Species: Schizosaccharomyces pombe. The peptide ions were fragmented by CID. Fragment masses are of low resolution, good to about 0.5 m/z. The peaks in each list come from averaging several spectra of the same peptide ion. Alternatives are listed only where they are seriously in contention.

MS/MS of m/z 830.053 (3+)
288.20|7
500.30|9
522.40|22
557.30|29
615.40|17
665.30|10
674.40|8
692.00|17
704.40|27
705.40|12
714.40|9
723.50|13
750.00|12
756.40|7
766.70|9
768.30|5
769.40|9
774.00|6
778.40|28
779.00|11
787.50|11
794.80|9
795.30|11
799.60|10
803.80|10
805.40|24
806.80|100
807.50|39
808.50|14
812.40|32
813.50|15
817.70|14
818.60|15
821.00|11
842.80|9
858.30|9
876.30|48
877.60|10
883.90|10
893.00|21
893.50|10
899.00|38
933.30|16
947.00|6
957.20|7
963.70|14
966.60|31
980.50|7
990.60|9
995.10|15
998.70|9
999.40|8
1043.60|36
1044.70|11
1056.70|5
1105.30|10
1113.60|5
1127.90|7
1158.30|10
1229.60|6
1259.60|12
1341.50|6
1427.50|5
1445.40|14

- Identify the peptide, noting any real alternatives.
  SDC[Carbamidomethyl]EAELAGGPATWPEIFGPDIR, confident

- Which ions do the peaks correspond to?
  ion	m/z
y15^2	806.80
b8	876.30
y17^2	899.00
y9 or b20^2	1043.60
b18^2	966.60
y5	557.30
y14^2	778.40
y6	704.40
b7	805.40
y9^2	522.40
b17^2	893.00
y10^2	615.40
b9	933.30
b19^2	995.10
b14	1445.40
y18^2	963.70
y7	817.70
b14^2	723.50
y13^2	750.00
y6 M+1	705.40
b13	1259.60
b17-H2O^2	883.90
y16^2	842.80
b8-H2O	858.30
b14-H2O^2	714.40
y14-H2O^2	769.40
y4	500.30
y19^2	999.40
y2	288.20
y10	1229.60
b14-H2O	1427.50

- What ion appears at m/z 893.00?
  The ion observed at m/z 893.00 is b17^2. It represents the first 17 residues (SDCEAELAGGPATWPEI), charge 2+.